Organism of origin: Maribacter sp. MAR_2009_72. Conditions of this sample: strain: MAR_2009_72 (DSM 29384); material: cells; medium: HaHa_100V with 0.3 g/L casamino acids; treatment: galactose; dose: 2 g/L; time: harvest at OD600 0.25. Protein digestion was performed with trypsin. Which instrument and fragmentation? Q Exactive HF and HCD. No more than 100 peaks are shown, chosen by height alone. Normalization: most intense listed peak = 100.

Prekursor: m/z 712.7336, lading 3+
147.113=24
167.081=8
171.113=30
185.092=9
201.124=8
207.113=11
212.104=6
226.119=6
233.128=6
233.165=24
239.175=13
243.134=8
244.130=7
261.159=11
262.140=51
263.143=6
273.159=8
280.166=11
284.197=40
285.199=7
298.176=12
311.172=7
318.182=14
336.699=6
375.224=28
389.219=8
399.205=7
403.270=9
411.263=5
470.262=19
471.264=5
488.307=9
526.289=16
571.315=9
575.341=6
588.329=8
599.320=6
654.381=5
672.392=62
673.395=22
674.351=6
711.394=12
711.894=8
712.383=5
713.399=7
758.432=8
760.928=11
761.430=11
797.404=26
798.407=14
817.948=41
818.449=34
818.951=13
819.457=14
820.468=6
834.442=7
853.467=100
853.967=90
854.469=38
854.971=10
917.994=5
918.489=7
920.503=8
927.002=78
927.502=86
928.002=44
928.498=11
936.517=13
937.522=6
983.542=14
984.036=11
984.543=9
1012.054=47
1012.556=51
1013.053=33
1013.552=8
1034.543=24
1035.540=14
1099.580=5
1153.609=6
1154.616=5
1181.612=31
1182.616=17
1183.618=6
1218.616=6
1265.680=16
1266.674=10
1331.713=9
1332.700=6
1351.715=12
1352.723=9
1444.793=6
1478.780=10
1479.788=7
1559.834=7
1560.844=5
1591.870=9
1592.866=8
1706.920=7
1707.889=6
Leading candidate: LGLFANVRPTFTFPSLIDK
Conf.: 0.99
Modified residues: none; Molecular formula: C102H158N24O26; Calculated mass: 2135.1779 Da; Error: +0.5 ppm; Intensity explained: 73%; Backbone bonds with an ion: 14 of 18; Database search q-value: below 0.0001; Neutral mass: 2135.179 Da; Order not shown by the fragments: V7-R8, P9-F11, T12-F13
Fragment ions:
853.467	y(15)++
853.967	y(15)++ iso1
927.502	y(16)++ iso1
927.002	y(16)++
672.392	y(6)+
262.140	y(2)+
1012.556	y(18)++ iso1
1012.054	y(18)++
928.002	y(16)++ iso2
817.948	y(14)++
284.197	b(3)+
854.469	y(15)++ iso2
818.449	y(14)++ iso1
1013.053	y(18)++ iso2
171.113	b(2)+
375.224	y(3)+
147.113	y(1)+
233.165	internal LF-CO
673.395	y(6)+ iso1
1265.680	y(11)+
526.289	internal PSLID
819.457	y(14)++ iso3
983.542	y(17)++
318.182	internal GLF
818.951	y(14)++ iso2
298.176	internal PSL
280.166	internal PSL-H2O
984.036	y(17)++ iso1
261.159	internal LF
760.928	y(13)++
928.498	y(16)++ iso3
761.430	y(13)++ iso1
854.971	y(15)++ iso3
1266.674	y(11)+ iso1
488.307	y(4)+
984.543	y(17)++ iso2
185.092	internal PS
1013.552	y(18)++ iso3
389.219	internal GLFA
920.503	y(8)+
167.081	internal PS-H2O
201.124	internal SL
244.130	y(2)-H2O+
285.199	b(3)+ iso1
918.489	y(16)-NH3++
336.699	y(6)++
263.143	y(2)+ iso1
599.320	b(6)-NH3+
575.341	y(5)+
654.381	y(6)-H2O+
411.263	internal PSLI
917.994	y(16)-H2O++